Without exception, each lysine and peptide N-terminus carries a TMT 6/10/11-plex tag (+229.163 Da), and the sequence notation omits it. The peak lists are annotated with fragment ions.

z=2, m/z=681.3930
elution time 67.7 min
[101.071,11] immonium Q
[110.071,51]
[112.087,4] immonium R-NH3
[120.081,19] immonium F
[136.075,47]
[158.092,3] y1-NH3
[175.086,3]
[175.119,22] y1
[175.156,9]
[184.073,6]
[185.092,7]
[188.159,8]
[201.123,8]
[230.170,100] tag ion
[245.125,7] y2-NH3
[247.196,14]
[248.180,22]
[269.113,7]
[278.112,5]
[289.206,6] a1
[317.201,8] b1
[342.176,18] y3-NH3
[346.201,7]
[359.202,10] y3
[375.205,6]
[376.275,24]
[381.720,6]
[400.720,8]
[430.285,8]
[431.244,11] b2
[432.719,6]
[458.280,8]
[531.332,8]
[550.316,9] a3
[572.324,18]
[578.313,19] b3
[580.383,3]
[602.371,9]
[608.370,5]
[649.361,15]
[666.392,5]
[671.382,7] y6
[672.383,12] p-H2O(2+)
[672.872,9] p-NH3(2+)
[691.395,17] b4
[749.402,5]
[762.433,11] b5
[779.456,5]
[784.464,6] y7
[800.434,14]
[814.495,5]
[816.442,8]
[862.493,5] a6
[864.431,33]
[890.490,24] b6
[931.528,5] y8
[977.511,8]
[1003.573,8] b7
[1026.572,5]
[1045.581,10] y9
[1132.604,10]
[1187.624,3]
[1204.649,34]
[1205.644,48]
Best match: SNFIAQIPSR
Assignment confidence: confident
Elemental formula: C58[13C]4H101N16[15N]O17 | Monoisotopic mass: 1360.7666 Da | Explained intensity: 42% | Bond coverage: 8 of 9 | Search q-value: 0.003 | From protein: GRIP and coiled-coil domain-containing protein (PF3D7_0305200, O97237) | Species: Plasmodium falciparum | Precursor neutral mass: 1360.771 Da | Peptide ends: one end was not made by the enzyme | Order not fixed by the main ion series: P8-S9

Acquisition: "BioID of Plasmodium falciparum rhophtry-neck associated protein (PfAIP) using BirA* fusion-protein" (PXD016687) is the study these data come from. Origin (species): Plasmodium falciparum. Conditions of this sample: material: schizont-infected erythrocytes; genotype: PfAIP-2xFKBP-GFP with mCherry-FRB-BirA* ligase; extract: streptavidin enrichment of biotinylated proteins; method: TMT labelling, nanoLC-MS/MS Q Exactive Plus, positive DDA; mixed samples: rapalog-treated and untreated. Cleaved with trypsin.